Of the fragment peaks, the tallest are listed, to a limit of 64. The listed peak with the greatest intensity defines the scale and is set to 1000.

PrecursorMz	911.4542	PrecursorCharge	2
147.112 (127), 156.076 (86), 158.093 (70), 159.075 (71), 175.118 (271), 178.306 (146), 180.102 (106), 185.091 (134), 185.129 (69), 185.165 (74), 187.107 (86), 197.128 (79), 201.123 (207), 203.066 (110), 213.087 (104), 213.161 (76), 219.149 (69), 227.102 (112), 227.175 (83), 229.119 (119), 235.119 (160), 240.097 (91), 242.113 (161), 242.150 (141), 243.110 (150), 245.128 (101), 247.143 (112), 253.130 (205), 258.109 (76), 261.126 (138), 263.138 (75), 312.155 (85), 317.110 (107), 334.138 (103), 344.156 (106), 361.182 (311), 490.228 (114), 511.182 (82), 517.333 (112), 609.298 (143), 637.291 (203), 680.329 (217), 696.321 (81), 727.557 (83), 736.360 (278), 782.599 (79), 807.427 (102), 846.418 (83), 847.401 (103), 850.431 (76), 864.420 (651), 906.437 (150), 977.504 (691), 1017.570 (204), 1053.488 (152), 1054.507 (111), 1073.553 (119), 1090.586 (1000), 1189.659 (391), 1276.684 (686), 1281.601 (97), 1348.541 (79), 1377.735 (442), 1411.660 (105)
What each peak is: 175.118 (y1+) | 361.182 (y3+) | 490.228 (y4+) | 637.291 (y5+) | 736.360 (y6+) | 864.420 (y7+) | 977.504 (y8+) | 1090.586 (y9+) | 1189.659 (y10+) | 1276.684 (y11+) | 1377.735 (y12+) | 203.066 (b2+) | 317.110 (b3+) | 158.093 (y1-NH3+) | 344.156 (y3-NH3+) | 847.401 (y7-NH3+) | 1073.553 (y9-NH3+) | 185.165 (int. VL-CO) | 187.107 (int. SV) | 213.161 (int. VL) | 219.149 (int. VF-CO) | 227.175 (int. LI) | 242.150 (int. IQ) | 243.110 (int. NQ) | 247.143 (int. VF) | 334.138 (int. FEG)
Rank 1: SDNQTSVLIQVFEGER, 99%
Formula: C77H124N22O29
Calculated monoisotopic mass: 1820.8905 Da
Cleavages seen: 13 of 15
Precursor neutral mass: 1820.894 Da
Peptide ends: one end was not made by the enzyme

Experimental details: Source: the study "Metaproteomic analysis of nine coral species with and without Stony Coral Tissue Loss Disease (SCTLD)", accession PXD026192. Recorded for this sample: organism: Dichocoenia stokesii; material: coral nubbin (tissue with skeleton). Digest: trypsin. The measurements were made on Orbitrap Fusion Lumos.